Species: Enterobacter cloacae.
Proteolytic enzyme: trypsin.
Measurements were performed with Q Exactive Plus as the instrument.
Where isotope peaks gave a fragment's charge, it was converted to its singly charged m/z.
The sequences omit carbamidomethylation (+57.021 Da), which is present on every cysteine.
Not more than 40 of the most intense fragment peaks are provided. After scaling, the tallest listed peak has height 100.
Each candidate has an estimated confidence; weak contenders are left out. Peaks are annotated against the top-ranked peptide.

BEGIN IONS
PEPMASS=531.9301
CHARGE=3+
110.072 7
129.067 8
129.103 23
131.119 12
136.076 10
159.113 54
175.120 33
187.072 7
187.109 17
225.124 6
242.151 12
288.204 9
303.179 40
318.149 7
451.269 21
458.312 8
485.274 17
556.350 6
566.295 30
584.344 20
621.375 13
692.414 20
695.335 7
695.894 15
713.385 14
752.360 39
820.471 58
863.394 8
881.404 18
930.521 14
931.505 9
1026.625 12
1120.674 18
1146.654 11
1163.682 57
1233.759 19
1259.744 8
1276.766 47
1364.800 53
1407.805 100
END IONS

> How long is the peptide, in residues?
Number of residues: 14.

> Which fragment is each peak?
136.076 -> imm(Y), 175.120 -> y1, 288.204 -> y2, 451.269 -> y3, 485.274 -> b5, 556.350 -> a6, 566.295 -> y4, 584.344 -> b6, 695.335 -> y5, 713.385 -> b7, 752.360 -> y6, 863.394 -> y7-H2O, 881.404 -> y7

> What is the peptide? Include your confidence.
KVGAEVEEGEDYIR
Conf.: confident, 99%